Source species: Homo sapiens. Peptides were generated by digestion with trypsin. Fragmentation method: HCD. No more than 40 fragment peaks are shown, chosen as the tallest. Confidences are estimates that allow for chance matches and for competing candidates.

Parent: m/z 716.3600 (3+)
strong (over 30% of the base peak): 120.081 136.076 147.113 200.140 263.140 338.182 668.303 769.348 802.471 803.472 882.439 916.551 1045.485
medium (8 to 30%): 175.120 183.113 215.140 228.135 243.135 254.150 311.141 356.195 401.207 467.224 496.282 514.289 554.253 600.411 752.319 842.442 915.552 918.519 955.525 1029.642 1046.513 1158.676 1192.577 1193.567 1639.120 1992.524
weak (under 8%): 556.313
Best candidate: NIQVTGSAALFYLTNSEYR (90%)
Modified residues: none; Intensity explained: 58%; Backbone bonds with an ion: 13 of 18; Species: Homo sapiens; Measured neutral mass: 2146.058 Da; Order not shown by the fragments: N1-I2, V4-T5, G6-A9
Labelled peaks:
imm. F 120.081
imm. Y 136.076
y1 175.120
a2 200.140
int(LT) 215.140
b2 228.135
int(FY) 311.141
y2 338.182
b3 356.195
y3 467.224
y4 554.253
b5 556.313
y5 668.303
y6-NH3 752.319
y6 769.348
b9 842.442
y7 882.439
b10 955.525
y8 1045.485
y9 1192.577